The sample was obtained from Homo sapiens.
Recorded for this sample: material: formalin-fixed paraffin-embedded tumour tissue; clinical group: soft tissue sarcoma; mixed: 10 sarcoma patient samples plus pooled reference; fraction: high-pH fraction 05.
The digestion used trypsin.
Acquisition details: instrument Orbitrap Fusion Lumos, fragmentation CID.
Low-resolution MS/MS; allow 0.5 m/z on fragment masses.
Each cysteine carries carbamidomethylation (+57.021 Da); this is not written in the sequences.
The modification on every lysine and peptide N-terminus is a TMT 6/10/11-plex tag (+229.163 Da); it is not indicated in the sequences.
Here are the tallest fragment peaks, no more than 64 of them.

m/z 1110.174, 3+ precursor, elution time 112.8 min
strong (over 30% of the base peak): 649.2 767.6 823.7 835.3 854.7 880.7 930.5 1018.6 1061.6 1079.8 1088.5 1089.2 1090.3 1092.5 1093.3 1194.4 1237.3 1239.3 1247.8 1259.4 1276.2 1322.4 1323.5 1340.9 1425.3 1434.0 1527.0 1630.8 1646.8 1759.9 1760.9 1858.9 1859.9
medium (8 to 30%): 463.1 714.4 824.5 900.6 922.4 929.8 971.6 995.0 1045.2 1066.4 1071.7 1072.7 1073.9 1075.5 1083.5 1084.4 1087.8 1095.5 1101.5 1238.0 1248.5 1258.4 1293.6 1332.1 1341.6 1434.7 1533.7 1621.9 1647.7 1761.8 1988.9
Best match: AVNSLGEATCTAELIVETM(ox)EEGEGEGEEE - 90%
Mods: oxidation on M19 | Calculated mass: 3327.4697 Da | Explained intensity: 44% | Bonds covered: 13 of 28 | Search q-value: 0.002 | Protein match: Myosin light chain kinase, smooth muscle (MYLK, Q15746) | Protein positions: 1884-1912 | Termini: one end was not made by the enzyme
Peak identities:
- 463.1: y4
- 649.2: y6
- 714.4: b5
- 823.7: b14^2
- 835.3: y8
- 880.7: b15^2
- 900.6: b7
- 929.8: b16^2
- 971.6: b8
- 1045.2: b18^2
- 1247.8: b21^2
- 1276.2: b22^2
- 1340.9: b23^2
- 1434.0: b25^2
- 1527.0: b27^2
- 1533.7: b13
- 1646.8: b14
- 1647.7: b14 13C
- 1759.9: b15
- 1760.9: b15 13C
- 1858.9: b16
- 1859.9: b16 13C